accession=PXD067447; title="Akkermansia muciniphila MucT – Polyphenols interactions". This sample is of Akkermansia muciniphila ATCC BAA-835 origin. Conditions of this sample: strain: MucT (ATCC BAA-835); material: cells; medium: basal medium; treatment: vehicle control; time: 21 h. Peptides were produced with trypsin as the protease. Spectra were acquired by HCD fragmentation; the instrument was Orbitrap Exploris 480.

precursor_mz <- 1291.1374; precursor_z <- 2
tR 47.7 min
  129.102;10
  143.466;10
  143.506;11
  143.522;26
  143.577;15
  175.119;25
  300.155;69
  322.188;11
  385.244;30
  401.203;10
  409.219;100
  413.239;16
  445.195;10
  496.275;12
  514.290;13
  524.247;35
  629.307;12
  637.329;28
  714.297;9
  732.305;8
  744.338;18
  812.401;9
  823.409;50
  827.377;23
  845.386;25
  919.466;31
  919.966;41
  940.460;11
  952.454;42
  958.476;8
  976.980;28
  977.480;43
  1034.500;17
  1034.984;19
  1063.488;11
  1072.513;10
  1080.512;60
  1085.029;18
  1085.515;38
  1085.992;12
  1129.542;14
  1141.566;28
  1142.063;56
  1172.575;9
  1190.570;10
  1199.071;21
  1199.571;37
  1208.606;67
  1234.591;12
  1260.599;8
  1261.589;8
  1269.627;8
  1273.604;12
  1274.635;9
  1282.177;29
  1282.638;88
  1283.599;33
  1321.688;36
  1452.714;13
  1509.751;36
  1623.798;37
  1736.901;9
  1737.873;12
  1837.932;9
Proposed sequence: IADITDDTLNGMIKQEWLDSFR
Probability: 0.99
Modified residues: none; Elemental formula: C113H177N29O38S; Monoisotopic mass: 2580.2530 Da; Mass error: +2.8 ppm; Matched intensity: 75%; From protein: Pyruvate flavodoxin/ferredoxin oxidoreductase domain protein (Amuc_0799, B2UQ98); Residues: 187-208; Protein's organism: Akkermansia muciniphila; Order not fixed by the main ion series: none
Explained peaks:
y1: 175.12
b3: 300.16
y2: 322.19
a4: 385.24
ADIT internal: 401.20
y3: 409.22
b4: 413.24
DITD internal: 445.20
b5-H2O: 496.28
b5: 514.29
y4: 524.25
b6: 629.31
y5: 637.33
b7: 744.34
y13 2+: 812.40
y6: 823.41
b8-H2O: 827.38
b8: 845.39
y15 2+: 919.47
y15 2+ isotope: 919.97
b9-H2O: 940.46
y7: 952.45
b9: 958.48
y16 2+: 976.98
y16 2+ isotope: 977.48
y17 2+: 1034.50
y8-NH3: 1063.49
b10: 1072.51
y8: 1080.51
y18 2+: 1085.03
b11: 1129.54
y19 2+: 1141.57
y19 2+ isotope: 1142.06
y20-NH3 2+: 1190.57
y20 2+: 1199.07
y20 2+ isotope: 1199.57
y9: 1208.61
y21 2+: 1234.59
y10: 1321.69
y11: 1452.71
y12: 1509.75
y13: 1623.80
y15: 1837.93